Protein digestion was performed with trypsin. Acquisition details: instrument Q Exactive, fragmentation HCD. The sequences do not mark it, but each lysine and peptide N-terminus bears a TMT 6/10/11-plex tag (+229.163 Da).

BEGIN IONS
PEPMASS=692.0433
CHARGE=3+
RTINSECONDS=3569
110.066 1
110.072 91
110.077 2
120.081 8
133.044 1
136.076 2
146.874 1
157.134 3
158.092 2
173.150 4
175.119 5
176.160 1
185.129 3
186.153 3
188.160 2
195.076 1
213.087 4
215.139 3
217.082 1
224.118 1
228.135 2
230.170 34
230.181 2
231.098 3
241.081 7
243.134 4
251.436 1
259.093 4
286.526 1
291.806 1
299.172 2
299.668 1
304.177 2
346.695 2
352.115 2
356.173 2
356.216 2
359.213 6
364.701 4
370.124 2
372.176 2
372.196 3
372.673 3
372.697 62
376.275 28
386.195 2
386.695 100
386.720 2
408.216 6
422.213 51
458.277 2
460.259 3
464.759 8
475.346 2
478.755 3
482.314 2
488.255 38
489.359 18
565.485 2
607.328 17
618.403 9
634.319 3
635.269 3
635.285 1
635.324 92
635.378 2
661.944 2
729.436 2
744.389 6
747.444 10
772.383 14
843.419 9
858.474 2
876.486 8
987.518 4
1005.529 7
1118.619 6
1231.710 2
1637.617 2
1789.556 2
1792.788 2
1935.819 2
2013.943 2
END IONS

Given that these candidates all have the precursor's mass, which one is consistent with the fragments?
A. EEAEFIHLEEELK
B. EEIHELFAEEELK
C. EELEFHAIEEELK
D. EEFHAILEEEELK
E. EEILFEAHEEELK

Best fit: D
Series b and y, matched ions: 7 for A, 7 for B, 7 for C, 15 for D and 8 for E.

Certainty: almost certain, 99%
Fragment matches: 110.072 imm. H; 120.081 imm. F; 157.134 internal AI-28; 185.129 internal AI; 215.139 internal LE-28; 230.170 whole tag; 231.098 internal EE-28; 241.081 internal EE-18; 243.134 internal LE; 259.093 internal EE; 356.173 internal FHA; 356.216 internal ILE; 359.213 b1; 372.176 internal LEE; 376.275 y1; 386.695 b4^2; 422.213 b5^2; 460.259 a2; 478.755 b6^2; 488.255 b2; 489.359 y2; 607.328 a3; 618.403 y3; 635.324 b3; 729.436 y4-18; 744.389 a4; 747.444 y4; 772.383 b4; 843.419 b5; 858.474 y5-18; 876.486 y5; 987.518 y6-18; 1005.529 y6; 1118.619 y7